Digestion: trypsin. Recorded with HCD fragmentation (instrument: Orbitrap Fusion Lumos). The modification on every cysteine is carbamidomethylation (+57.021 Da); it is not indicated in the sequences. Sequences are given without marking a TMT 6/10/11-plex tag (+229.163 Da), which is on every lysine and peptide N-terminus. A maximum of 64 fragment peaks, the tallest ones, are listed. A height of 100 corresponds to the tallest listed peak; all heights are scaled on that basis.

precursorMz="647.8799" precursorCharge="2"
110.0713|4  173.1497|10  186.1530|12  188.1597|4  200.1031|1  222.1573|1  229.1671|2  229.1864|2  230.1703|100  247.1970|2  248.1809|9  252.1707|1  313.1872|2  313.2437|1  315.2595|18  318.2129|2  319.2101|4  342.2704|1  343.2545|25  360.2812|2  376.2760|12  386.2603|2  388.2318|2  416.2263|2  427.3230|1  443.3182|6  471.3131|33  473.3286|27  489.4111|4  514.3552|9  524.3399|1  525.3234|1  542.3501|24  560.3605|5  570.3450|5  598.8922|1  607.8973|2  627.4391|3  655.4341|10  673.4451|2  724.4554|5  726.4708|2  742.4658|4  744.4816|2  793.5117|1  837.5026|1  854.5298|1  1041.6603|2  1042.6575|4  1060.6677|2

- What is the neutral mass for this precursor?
  1293.745 Da, which is the difference m/z − 1.00728 multiplied by 2.

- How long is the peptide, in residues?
  The peptide is 7 residues long.

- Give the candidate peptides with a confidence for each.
  LQAIS(ph)PK
Confidence in the match: 95%
Other contenders: LQALS(ph)PK (prob. 5%)

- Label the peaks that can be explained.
  200.1031 -> internal-QA, 230.1703 -> intact tag, 313.1872 -> internal-QAI, 315.2595 -> a1, 343.2545 -> b1, 376.2760 -> y1, 443.3182 -> a2, 471.3131 -> b2, 473.3286 -> y2, 514.3552 -> a3, 524.3399 -> b3-18, 525.3234 -> b3-17, 542.3501 -> b3, 598.8922 -> precursor-98^2+, 627.4391 -> a4, 655.4341 -> b4, 724.4554 -> b5-98, 726.4708 -> y5-98, 854.5298 -> y6-98